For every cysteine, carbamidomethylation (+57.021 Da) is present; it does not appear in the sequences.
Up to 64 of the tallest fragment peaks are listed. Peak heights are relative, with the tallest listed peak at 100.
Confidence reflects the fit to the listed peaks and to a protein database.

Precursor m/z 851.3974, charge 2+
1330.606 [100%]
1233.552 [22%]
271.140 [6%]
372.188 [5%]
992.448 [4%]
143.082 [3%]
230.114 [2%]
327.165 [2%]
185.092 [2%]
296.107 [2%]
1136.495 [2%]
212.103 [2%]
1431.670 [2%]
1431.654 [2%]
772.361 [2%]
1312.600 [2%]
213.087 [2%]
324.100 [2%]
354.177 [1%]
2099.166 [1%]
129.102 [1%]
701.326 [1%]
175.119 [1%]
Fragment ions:
b2	143.082
y1	175.119
int. QT-H2O	212.103
int. QT	230.114
b3	271.140
int. QTP	327.165
b4-H2O	354.177
b4	372.188
y5	701.326
y6	772.361
y8	992.448
y10	1136.495
y11	1233.552
y12-H2O	1312.600
y12	1330.606
y13	1431.654
Peptide: AAQTPPGSGYASEYFR
Est. probability: 99%
Modifications: none; Chemical formula: C76H108N20O25; Calculated monoisotopic mass: 1700.7794 Da; Error: +0.5 ppm; Share of listed intensity explained: 93%; Cleavages seen: 9 of 15; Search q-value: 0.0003; Organism: Nematostella vectensis; Neutral mass: 1700.780 Da; Order not fixed by the main ion series: G7-S8, G9-Y10, S12-F15

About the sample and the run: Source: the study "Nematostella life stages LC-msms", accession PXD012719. Taxonomy: Nematostella vectensis. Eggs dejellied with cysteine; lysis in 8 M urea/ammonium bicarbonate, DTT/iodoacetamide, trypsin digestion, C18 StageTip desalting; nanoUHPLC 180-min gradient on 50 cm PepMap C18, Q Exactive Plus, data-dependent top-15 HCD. Proteins were digested with trypsin. Fragments with a clear isotope pattern were recalculated as singly charged ions.